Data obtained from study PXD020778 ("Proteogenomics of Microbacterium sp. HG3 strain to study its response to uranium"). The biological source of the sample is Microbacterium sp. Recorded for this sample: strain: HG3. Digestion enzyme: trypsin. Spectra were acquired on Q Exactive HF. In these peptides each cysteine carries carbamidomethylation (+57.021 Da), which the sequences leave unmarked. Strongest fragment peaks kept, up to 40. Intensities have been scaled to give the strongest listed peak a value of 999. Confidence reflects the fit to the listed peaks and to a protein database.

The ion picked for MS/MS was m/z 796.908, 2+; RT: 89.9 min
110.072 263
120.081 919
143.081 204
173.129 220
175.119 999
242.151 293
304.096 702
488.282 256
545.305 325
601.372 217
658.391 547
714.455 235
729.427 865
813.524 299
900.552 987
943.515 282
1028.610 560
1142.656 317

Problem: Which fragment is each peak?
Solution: [(175.119, "y1 +R"), (488.282, "y4 +EAI"), (601.372, "y5 +L"), (714.455, "y6 +I"), (813.524, "y7 +V"), (900.552, "y8 +S"), (1028.610, "y9 +Q"), (1142.656, "y10 +N"), (304.096, "b3 +MGD"), (120.081, "immonium F")]

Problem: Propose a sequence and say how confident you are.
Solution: MGDFNQSVILEAIR, probability 99%

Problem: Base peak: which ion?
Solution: Identity of m/z 175.119: y1 - the last residue (R), charge 1+.

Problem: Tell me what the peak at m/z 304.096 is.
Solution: It is b3 at m/z 304.096: the first 3 residues (MGD), charge 1+.

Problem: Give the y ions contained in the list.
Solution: y1, y4, y5, y6, y7, y8, y9 and y10.